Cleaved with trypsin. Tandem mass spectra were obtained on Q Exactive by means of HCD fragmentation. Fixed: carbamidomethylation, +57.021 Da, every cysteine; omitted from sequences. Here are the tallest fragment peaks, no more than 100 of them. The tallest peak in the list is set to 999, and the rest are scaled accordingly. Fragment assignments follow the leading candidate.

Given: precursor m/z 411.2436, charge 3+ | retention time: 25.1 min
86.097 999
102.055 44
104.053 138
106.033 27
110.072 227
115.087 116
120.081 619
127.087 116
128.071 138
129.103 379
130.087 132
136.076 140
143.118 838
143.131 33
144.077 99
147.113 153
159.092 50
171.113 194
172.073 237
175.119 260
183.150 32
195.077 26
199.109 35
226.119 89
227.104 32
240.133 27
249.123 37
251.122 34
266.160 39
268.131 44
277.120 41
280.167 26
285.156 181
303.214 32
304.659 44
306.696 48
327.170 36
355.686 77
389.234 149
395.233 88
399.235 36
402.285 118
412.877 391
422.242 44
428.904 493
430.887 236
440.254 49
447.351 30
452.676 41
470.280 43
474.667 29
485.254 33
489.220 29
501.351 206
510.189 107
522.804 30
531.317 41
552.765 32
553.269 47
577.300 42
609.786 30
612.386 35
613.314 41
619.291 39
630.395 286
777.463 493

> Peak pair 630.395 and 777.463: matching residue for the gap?
Gap of 147.068 observed, consistent with residue mass 147.068 for phenylalanine (F).

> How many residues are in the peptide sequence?
The peptide is 11 residues long.

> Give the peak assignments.
- 86.097: immonium L/I
- 102.055: immonium E
- 120.081: immonium F
- 143.118: a2
- 144.077: internal NG-CO
- 171.113: b2
- 172.073: internal NG
- 175.119: y1
- 249.123: internal FE-CO
- 268.131: b3-NH3
- 277.120: internal FE
- 285.156: b3
- 303.214: y2
- 306.696: y5-H2O++
- 389.234: y6++
- 402.285: y3
- 501.351: y4
- 531.317: y9++
- 612.386: y5-H2O
- 630.395: y5
- 777.463: y6

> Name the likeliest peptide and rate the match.
AVNGLFEVVKR
Confidence in the match: 99%

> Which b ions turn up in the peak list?
b2 and b3.